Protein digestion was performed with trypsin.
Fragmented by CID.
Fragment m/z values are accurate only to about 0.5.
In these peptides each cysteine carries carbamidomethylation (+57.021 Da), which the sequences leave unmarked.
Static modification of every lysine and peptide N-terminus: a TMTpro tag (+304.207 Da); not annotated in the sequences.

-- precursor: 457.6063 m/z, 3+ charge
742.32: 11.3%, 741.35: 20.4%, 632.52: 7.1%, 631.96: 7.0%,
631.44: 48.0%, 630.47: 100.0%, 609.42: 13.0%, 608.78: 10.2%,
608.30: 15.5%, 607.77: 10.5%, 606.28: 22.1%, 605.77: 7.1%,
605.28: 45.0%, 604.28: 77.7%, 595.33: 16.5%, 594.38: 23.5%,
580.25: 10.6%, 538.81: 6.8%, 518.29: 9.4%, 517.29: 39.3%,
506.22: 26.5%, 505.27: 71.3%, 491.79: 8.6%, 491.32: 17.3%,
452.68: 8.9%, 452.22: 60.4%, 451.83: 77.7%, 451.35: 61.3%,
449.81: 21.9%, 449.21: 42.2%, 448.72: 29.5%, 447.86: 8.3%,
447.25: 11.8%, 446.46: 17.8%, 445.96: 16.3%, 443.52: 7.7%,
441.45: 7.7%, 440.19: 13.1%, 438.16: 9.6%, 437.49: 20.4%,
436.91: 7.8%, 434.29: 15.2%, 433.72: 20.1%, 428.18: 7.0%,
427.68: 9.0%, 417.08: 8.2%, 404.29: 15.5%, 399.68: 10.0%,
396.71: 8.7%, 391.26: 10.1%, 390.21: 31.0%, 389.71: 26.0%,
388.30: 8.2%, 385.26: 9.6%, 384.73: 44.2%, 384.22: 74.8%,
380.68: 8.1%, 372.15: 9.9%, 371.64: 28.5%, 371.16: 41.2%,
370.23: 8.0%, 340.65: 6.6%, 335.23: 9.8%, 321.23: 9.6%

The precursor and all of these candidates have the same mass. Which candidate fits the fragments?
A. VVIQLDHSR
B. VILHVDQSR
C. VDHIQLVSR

Final answer: B, VILHVDQSR. Match counts for b and y ions: 3 for A, 12 for B and 4 for C.

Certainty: 0.99
Fragment ions: 371.16 -> y6++ | 384.22 -> b4++ | 390.21 -> y3 | 391.26 -> y3 isotope | 404.29 -> b1 | 427.68 -> y7++ | 451.83 -> precursor-H2O+++ | 491.32 -> b6++ | 505.27 -> y4 | 506.22 -> y4 isotope | 517.29 -> b2 | 518.29 -> b2 isotope | 604.28 -> y5 | 630.47 -> b3 | 631.44 -> b3 isotope | 741.35 -> y6 | 742.32 -> y6 isotope